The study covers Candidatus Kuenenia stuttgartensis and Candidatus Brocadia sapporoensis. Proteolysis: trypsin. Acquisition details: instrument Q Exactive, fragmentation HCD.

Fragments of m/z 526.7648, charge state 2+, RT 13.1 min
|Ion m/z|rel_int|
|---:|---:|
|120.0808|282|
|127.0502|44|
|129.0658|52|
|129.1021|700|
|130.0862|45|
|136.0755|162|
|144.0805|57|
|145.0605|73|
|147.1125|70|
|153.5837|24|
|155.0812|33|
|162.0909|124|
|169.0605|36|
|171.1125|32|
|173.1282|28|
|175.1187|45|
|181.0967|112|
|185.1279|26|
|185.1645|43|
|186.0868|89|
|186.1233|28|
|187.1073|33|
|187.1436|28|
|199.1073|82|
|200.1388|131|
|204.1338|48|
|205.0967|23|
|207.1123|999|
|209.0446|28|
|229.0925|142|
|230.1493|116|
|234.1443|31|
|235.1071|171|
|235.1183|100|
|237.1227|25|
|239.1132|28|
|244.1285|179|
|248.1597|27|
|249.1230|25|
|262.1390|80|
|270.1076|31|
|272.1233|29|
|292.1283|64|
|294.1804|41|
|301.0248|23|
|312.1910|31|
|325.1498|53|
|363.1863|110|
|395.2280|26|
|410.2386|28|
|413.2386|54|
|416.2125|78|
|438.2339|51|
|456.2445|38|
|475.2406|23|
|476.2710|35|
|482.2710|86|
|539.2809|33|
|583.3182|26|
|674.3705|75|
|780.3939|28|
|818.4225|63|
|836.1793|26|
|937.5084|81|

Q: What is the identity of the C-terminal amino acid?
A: Aspartate, symbol D.

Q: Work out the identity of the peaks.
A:
imm. F: 120.08
a2: 207.11
b2: 235.11
y2-H2O: 244.13
y2: 262.14
b3: 292.13
internal-PTI-H2O: 294.18
internal-PTI: 312.19
y3: 363.19
internal-PTIT: 413.24
y4: 476.27
y6: 674.37
y8: 818.42

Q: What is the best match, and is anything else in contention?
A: SFGSPTITKD
Estimated confidence: 99%
Competing matches: nothing close

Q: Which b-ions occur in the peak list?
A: b2 and b3.